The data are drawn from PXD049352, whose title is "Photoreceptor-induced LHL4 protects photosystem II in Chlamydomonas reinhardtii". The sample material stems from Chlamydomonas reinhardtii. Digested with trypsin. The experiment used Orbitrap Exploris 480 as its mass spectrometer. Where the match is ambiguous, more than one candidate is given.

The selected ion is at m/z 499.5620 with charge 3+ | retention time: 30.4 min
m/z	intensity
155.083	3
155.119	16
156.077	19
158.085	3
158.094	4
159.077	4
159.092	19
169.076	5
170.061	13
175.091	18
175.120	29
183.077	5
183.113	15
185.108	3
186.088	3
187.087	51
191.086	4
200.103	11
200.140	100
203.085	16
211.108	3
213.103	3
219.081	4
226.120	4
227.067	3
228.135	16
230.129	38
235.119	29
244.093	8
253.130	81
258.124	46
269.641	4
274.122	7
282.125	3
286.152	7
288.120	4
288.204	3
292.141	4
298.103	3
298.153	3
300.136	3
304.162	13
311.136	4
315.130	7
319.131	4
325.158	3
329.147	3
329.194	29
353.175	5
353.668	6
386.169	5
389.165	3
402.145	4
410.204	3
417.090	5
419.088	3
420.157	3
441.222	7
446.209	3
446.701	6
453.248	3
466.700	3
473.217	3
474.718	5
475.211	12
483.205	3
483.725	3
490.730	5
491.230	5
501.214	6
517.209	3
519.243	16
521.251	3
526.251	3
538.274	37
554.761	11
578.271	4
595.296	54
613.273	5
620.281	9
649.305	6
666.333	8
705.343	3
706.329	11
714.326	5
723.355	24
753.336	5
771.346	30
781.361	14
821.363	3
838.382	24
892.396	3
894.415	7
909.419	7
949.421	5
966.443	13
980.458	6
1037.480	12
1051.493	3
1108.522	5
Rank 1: AWMAAQDQPH(cam)ER
How sure: unlikely
Other candidates: AWMAAQD(cam)QPHER - unlikely
Measured neutral mass: 1495.664 Da
Fragment assignments (top candidate):
ion	m/z
y1+	175.120
y2+	304.162
y4+	595.296
y4++	298.153
y5+	723.355
y6+	838.382
y7+	966.443
y7++	483.725
y8+	1037.480
y8++	519.243
y9+	1108.522
y9++	554.761
y10++	620.281
b2+	258.124
b3+	389.165
y1-NH3+	158.094
y2-H2O+	286.152
y4-NH3+	578.271
y5-H2O+	705.343
y5-NH3+	706.329
y5-H2O++	353.175
y5-NH3++	353.668
y7-NH3+	949.421
y7-H2O++	474.718
y7-NH3++	475.211
a2+	230.129
int. MAA	274.122
int. AQD	315.130
int. AAQD	386.169
imm(W)	159.092